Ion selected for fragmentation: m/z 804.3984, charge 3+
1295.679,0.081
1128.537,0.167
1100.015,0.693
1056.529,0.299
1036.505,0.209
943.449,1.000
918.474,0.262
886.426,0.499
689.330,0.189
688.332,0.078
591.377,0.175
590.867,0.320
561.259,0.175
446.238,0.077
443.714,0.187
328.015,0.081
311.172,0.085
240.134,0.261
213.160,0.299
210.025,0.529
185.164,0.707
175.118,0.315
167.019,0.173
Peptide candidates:
* LVEADGRVTDINGQGPEVDEAAR [0.90]
Chemical formula: C99H163N31O39; Calculated monoisotopic mass: 2410.1724 Da; Error: +0.4 ppm; From protein: Phosphofructokinase (fruK, Q88PQ4); Taxon: Pseudomonas putida; Observed mass: 2410.173 Da; Residues the ladder does not order: L1-V2, E3-D10, I11-N12, G13-Q14, P16-V18, E20-A22
Ions assigned:
y1: 175.118
y4: 446.238
y5: 561.259
y8: 886.426
y8++: 443.714
y9: 943.449
y11: 1128.537
y21++: 1100.015
b2: 213.160
b10: 1056.529
a2: 185.164

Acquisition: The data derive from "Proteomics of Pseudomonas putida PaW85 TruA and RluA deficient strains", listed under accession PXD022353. Taxon: Pseudomonas putida KT2440. The sample: strain: PaW85 (KT2440 isogenic); material: whole cells; genotype: wild type; medium: M9 glucose + casamino acids; time: mid-log phase. The proteins underwent trypsin digestion. Run on LTQ Orbitrap XL.